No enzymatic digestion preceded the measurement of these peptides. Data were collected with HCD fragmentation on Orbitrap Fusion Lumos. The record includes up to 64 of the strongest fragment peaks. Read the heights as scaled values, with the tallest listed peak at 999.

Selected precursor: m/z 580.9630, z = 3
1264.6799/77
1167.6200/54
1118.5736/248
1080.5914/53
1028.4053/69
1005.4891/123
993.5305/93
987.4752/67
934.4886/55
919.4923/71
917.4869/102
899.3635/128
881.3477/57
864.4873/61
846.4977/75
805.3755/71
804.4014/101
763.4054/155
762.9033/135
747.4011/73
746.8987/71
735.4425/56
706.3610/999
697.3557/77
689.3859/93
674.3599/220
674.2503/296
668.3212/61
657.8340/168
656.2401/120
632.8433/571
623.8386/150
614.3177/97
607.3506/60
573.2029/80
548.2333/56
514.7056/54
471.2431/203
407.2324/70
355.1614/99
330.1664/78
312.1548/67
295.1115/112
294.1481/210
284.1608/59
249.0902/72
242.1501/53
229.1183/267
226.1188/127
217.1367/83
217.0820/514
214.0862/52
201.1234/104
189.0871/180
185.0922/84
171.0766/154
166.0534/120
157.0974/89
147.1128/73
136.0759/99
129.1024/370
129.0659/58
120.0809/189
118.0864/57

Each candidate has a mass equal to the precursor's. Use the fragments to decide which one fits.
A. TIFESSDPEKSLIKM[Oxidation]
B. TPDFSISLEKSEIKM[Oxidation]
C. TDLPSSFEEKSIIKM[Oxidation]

Best fit: C

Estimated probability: 99%
Interpreted peaks: 166.0534 -> y(1) | 294.1481 -> y(2) | 407.2324 -> y(3) | 607.3506 -> y(5) | 735.4425 -> y(6) | 864.4873 -> y(7) | 993.5305 -> y(8) | 614.3177 -> y(10)++ | 657.8340 -> y(11)++ | 706.3610 -> y(12)++ | 471.2431 -> y(12)+++ | 762.9033 -> y(13)++ | 217.0820 -> b(2) | 330.1664 -> b(3) | 674.3599 -> y(12)-CH4SO++ | 697.3557 -> y(12)-H2O++ | 312.1548 -> b(3)-H2O | 189.0871 -> a(2) | 548.2333 -> internal PSSFE | 120.0809 -> immonium F | 763.4054 -> y(13)++ M+1